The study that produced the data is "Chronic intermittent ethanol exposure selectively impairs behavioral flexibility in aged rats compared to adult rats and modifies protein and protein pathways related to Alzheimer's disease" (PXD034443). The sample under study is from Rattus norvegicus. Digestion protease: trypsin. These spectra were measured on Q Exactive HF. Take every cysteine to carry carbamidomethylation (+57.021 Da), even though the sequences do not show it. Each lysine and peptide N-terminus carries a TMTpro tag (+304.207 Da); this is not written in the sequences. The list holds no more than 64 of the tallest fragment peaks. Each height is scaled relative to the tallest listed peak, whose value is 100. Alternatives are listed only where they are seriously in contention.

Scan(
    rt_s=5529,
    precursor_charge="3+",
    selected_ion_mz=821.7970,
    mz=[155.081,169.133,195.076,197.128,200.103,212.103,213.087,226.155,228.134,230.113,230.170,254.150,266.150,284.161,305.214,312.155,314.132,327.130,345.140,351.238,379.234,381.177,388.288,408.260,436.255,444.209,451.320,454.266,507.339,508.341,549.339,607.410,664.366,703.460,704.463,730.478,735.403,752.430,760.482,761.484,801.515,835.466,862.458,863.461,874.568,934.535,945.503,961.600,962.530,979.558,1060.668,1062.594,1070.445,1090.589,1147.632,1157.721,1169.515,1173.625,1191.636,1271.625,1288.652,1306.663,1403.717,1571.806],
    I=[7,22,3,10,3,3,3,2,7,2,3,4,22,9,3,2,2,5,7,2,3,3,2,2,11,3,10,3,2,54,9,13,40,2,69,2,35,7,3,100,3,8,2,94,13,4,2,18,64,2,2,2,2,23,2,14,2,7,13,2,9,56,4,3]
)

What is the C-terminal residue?
K = lysine.

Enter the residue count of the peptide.
The peptide is 18 residues long.

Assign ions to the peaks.
y1 = 451.320; y2 = 508.341; y3 = 607.410; y4 = 704.463; y5 = 761.484; y6 = 874.568; y7 = 961.600; y8 = 1060.668; y9 = 1157.721; b1 = 436.255; b2 = 549.339; b3 = 664.366; b4 = 735.403; b5 = 863.461; b6 = 962.530; b7 = 1090.589; b8 = 1191.636; b9 = 1306.663; b10 = 1403.717; b6-NH3 = 945.503; b8-H2O = 1173.625; b9-H2O = 1288.652; b12-H2O = 1571.806; a1 = 408.260; a5 = 835.466; a6 = 934.535; a7 = 1062.594; GP internal = 155.081; PV-CO internal = 169.133; PV internal = 197.128; AQ internal = 200.103; QT-H2O internal = 212.103; DP internal = 213.087; QV internal = 228.134; QT internal = 230.113; GPV internal = 254.150; PVS-H2O internal = 266.150; PVS internal = 284.161; DPV internal = 312.155; TDP internal = 314.132; QTD-H2O internal = 327.130; QTD internal = 345.140; VQTD internal = 444.209; PVSIG internal = 454.266; tag ion = 305.214

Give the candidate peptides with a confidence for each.
MLDAQVQTDPVSIGPVGK, high, 99%